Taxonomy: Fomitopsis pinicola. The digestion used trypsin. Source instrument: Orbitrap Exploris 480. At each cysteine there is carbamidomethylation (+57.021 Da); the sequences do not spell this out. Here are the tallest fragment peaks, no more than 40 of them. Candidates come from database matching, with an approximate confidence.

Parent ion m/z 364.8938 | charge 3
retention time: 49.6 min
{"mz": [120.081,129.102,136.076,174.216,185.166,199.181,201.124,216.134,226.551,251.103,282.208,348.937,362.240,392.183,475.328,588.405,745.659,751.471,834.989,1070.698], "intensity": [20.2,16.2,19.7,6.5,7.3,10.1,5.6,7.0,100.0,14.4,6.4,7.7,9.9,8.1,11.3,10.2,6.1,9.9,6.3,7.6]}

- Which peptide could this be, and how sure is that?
  1. ILDYLLSKK [0.99]

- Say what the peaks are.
  362.240 is y3+ | 475.328 is y4+ | 588.405 is y5+ | 751.471 is y6+ | 129.102 is y1-H2O+ | 199.181 is a2+ | 392.183 is int. LDY | 136.076 is immonium Y

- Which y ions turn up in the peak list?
  y3, y4, y5 and y6.

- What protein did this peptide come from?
  dihydroxy-acid dehydratase (FOMPIDRAFT_1139423, S8EJI8, Fomitopsis schrenkii), residues 331 to 339.

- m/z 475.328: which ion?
  The peak at m/z 475.328 comes from y4+, that is, the last 4 residues (LSKK), charge 1+.

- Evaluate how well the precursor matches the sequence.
  With a calculated m/z of 364.8936, the error comes to +0.5 ppm.